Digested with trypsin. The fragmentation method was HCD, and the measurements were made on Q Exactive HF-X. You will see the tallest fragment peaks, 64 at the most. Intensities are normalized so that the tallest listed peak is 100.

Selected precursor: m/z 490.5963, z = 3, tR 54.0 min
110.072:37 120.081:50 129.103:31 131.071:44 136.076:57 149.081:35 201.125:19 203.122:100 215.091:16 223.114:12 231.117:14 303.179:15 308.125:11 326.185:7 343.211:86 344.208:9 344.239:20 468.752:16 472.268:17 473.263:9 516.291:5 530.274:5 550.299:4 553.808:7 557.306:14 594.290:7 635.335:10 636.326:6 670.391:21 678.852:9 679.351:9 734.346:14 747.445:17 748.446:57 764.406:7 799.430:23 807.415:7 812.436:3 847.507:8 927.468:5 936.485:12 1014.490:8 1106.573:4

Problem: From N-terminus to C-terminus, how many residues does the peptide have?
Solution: 13 residues.

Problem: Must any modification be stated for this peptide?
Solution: None.

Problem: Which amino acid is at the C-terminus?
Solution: R (arginine).

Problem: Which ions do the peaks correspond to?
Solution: 343.211 y3 | 136.076 imm Y | 110.072 imm H | 799.430 y7 | 670.391 y6 | 201.125 b2 | 468.752 y8++ | 557.306 y5 | 936.485 y8 | 308.125 int(SYG) | 635.335 y11++ | 679.351 y12++ 13C | 678.852 y12++ | 553.808 y10++ | 326.185 y3-NH3 | 516.291 b5-H2O

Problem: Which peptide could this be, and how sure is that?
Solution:
1. LSYGLHELVDPAR [99%]